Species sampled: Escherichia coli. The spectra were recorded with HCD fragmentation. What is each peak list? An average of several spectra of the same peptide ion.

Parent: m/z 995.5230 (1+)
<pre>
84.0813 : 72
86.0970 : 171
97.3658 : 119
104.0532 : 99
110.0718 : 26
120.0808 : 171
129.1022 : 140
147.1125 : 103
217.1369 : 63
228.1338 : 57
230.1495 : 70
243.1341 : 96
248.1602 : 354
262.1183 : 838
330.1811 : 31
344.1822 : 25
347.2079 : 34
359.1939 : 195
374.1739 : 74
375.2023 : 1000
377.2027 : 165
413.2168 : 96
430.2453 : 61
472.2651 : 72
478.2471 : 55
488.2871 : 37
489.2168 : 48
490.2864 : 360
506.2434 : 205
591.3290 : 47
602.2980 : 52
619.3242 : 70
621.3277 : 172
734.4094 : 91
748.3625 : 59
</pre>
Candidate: FNLMLETK
Match probability: 99%
PTMs: none | Chemical formula: C45H74N10O13S | Cleavages seen: 6 of 7 | Protein: Dihydrolipoyl dehydrogenase (lpdA, P0A9P0) | Location: 230-237 | Protein's organism: Escherichia coli | Residues whose order the peaks leave open: F1-N2
Ion assignments:
<pre>
84.0813 : 72 "imm(K-NH3)"
86.0970 : 171 "imm(L/I)"
97.3658 : 119 "unknown"
104.0532 : 99 "imm(M)"
110.0718 : 26 "unknown"
120.0808 : 171 "imm(F)"
129.1022 : 140 "y_1-H2O"
147.1125 : 103 "y_1"
217.1369 : 63 "unknown"
228.1338 : 57 "int(NL)"
230.1495 : 70 "y_2-H2O"
243.1341 : 96 "int(LE)"
248.1602 : 354 "y_2"
262.1183 : 838 "b_2"
330.1811 : 31 "unknown"
344.1822 : 25 "int(LET)"
347.2079 : 34 "a_3"
359.1939 : 195 "y_3-H2O"
374.1739 : 74 "int(MLE)"
375.2023 : 1000 "b_3"
377.2027 : 165 "y_3"
413.2168 : 96 "unknown"
430.2453 : 61 "unknown"
472.2651 : 72 "int(NLML)"
478.2471 : 55 "a_4"
488.2871 : 37 "unknown"
489.2168 : 48 "b_4-NH3"
490.2864 : 360 "y_4"
506.2434 : 205 "b_4"
591.3290 : 47 "a_5"
602.2980 : 52 "b_5-NH3"
619.3242 : 70 "b_5"
621.3277 : 172 "y_5"
734.4094 : 91 "y_6"
748.3625 : 59 "b_6"
</pre>